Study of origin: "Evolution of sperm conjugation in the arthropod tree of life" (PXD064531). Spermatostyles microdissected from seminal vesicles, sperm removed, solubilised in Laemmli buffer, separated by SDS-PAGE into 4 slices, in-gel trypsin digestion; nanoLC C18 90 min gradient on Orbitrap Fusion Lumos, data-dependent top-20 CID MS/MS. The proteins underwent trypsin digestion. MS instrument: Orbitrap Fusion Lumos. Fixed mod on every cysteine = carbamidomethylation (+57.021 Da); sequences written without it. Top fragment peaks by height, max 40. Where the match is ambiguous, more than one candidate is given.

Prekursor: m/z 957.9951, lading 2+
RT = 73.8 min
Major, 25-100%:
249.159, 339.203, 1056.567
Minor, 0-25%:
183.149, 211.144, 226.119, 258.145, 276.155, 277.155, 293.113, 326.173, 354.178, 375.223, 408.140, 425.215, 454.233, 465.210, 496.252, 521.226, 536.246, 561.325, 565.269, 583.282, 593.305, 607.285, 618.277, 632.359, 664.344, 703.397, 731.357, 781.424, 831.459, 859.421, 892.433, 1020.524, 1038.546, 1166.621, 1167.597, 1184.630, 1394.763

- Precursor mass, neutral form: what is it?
  Neutral mass: 1913.976 Da; formula: (m/z − 1.00728) × 2.

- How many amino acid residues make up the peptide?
  Residue count: 17.

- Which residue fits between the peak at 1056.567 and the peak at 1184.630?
  With a residue mass of 128.059, glutamine (Q) matches the gap of 128.063.

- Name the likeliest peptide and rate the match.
  LYEDPIQPQQAASVVEK
Estimated confidence: firm, 99%
Also possible: nothing close

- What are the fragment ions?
  276.155	y2
375.223	y3
561.325	y5
632.359	y6
703.397	y7
831.459	y8
1056.567	y10
1184.630	y11
1394.763	y13
277.155	b2
521.226	b4
618.277	b5
731.357	b6
859.421	b7
258.145	y2-18
1166.621	y11-18
1167.597	y11-17
249.159	a2
183.149	internal PI-28
211.144	internal PI
226.119	internal QP
293.113	internal YE
326.173	internal DPI
339.203	internal PIQ
354.178	internal QPQ
408.140	internal YED
425.215	internal PQQA
454.233	internal DPIQ
496.252	internal PQQAA
583.282	internal PQQAAS

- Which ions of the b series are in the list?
  b2, b4, b5, b6 and b7.

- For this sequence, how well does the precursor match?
  Calculated m/z 957.9940 implies an error of +1.1 ppm.